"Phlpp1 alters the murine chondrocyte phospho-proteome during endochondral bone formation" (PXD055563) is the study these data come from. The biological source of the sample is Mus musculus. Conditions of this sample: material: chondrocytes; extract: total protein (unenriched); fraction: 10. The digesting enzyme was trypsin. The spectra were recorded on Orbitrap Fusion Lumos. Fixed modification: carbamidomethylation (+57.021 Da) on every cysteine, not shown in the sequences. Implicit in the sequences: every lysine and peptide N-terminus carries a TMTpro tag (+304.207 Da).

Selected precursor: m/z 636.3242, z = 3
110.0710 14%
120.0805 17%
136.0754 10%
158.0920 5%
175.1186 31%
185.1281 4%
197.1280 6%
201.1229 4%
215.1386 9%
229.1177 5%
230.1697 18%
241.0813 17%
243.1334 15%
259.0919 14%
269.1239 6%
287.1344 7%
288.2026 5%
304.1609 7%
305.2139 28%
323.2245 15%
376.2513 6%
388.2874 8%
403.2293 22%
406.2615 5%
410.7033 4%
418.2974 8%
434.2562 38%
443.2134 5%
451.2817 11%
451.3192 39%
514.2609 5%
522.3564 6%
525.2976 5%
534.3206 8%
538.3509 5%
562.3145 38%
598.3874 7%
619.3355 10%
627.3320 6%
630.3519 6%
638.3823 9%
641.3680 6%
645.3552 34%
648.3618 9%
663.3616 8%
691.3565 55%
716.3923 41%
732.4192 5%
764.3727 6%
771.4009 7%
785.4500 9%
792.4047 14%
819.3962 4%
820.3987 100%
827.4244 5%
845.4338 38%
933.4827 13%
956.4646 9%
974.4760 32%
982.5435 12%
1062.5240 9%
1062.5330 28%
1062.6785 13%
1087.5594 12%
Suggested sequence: EQEELEEALEVER
Estimated probability: 99%
Mods: only the fixed ones
Monoisotopic mass: 1905.9492 Da
Mass error: +0.8 ppm
Matched intensity: 67%
Backbone bonds with an ion: 11 of 12
From protein: CDK-activating kinase assembly factor MAT1 (Mnat1, P51949)
Residues: 143-155
Species: Mus musculus
Neutral mass: 1905.951 Da
Labelled peaks:
110.0710 14% unknown
120.0805 17% unknown
136.0754 10% unknown
158.0920 5% y1-NH3
175.1186 31% y1
185.1281 4% internal AL
197.1280 6% unknown
201.1229 4% internal EV-CO
215.1386 9% internal EL-CO
229.1177 5% internal EV
230.1697 18% unknown
241.0813 17% internal EE-H2O
243.1334 15% internal EL
259.0919 14% internal EE
269.1239 6% unknown
287.1344 7% y2-NH3
288.2026 5% unknown
304.1609 7% y2
305.2139 28% tag ion
323.2245 15% unknown
376.2513 6% unknown
388.2874 8% unknown
403.2293 22% y3
406.2615 5% a1
410.7033 4% unknown
418.2974 8% unknown
434.2562 38% b1
443.2134 5% internal LEEA
451.2817 11% unknown
451.3192 39% unknown
514.2609 5% y4-H2O
522.3564 6% unknown
525.2976 5% unknown
534.3206 8% a2
538.3509 5% unknown
562.3145 38% b2
598.3874 7% unknown
619.3355 10% unknown
627.3320 6% unknown
630.3519 6% unknown
638.3823 9% unknown
641.3680 6% unknown
645.3552 34% y5
648.3618 9% unknown
663.3616 8% a3
691.3565 55% b3
716.3923 41% y6
732.4192 5% unknown
764.3727 6% unknown
771.4009 7% unknown
785.4500 9% unknown
792.4047 14% a4
819.3962 4% unknown
820.3987 100% b4
827.4244 5% y7-H2O
845.4338 38% y7
933.4827 13% b5
956.4646 9% y8-H2O
974.4760 32% y8
982.5435 12% unknown
1062.5240 9% b6
1062.5330 28% unknown
1062.6785 13% unknown
1087.5594 12% y9